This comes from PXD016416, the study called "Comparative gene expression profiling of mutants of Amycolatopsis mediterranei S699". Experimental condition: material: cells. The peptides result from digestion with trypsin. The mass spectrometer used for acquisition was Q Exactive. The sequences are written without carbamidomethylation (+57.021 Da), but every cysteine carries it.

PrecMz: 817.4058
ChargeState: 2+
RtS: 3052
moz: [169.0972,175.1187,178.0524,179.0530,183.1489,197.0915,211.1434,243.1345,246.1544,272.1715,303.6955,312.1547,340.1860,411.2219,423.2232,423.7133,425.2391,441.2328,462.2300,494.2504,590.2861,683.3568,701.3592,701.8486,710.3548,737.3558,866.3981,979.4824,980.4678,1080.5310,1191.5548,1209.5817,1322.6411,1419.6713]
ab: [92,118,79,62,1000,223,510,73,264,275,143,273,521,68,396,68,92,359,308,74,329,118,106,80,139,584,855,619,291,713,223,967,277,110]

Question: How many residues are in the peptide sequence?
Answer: Residues: 14.

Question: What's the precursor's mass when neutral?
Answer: By the relation M = (m/z − 1.00728) × 2, M is 1632.797 Da.

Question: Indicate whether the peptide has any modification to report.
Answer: Yes. Mods: acetylation on the N-terminus.

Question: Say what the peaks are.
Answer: 175.1187 y1 +R, 246.1544 y2 +A, 462.2300 y4 +SE, 590.2861 y5 +Q, 737.3558 y6 +F, 866.3981 y7 +E, 979.4824 y8 +L, 1080.5310 y9 +T, 1209.5817 y10 +E, 710.3548 y12++ +PI, 312.1547 b3 +[Acetyl]-TAP, 425.2391 b4 +I, 1191.5548 y10-H2O, 701.3592 y12-H2O++, 701.8486 y12-NH3++, 197.0915 b2-H2O, 169.0972 int AP, 183.1489 int PI-CO, 211.1434 int PI, 243.1345 int IE, 340.1860 int PIE, 411.2219 int APIE, 441.2328 int PIET, 683.3568 int PIETLE

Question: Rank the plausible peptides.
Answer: [Acetyl]-TAPIETLEFQSEAR - 0.99

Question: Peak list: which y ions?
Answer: y1, y2, y4, y5, y6, y7, y8, y9, y10 and y12.

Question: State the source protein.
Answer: Chaperone protein HtpG (htpG, A0A9R0NYC8), residues 2 to 15.

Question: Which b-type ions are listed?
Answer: b3 and b4.